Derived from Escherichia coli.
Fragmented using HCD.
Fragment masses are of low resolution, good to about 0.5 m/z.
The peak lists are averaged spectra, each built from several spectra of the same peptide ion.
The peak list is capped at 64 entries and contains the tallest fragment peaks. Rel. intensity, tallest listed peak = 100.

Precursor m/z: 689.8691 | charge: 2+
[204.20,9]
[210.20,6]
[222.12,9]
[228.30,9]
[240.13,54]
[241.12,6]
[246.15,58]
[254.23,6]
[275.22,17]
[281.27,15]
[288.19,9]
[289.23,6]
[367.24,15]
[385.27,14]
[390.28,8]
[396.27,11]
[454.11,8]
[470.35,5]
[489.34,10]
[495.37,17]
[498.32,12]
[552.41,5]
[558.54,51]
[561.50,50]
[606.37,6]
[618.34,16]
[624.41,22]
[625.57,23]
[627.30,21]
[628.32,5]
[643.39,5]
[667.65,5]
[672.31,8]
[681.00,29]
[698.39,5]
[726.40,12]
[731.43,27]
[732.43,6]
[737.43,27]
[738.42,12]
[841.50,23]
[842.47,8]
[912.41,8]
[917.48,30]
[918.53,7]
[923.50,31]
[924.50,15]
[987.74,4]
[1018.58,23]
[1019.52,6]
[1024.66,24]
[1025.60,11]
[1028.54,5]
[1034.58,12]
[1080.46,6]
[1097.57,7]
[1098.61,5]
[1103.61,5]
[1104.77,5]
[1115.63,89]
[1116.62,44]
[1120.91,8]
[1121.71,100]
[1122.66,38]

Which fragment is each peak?
1121.71 is y10, 240.13 is b2-H2O, 561.50 is y10^2+, 1122.66 is y10 13C, 923.50 is y8, 681.00 is parent-H2O^2+, 737.43 is y7, 1024.66 is y9, 625.57 is y11^2+, 624.41 is b5-H2O, 275.22 is y3, 495.37 is b8^2+, 618.34 is y6, 924.50 is y8 13C, 738.42 is y7 13C, 1025.60 is y9 13C, 489.34 is y5, 204.20 is y2, 390.28 is y4, 1103.61 is y10-H2O

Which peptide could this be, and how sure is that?
#1 EKPTWL[Label:13C(6)]EVDAGK (confidence 99%)

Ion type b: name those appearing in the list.
b8.

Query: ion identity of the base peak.
Assignment for m/z 1121.71: y10, i.e. the last 10 residues (PTWLEVDAGK), charge 1+.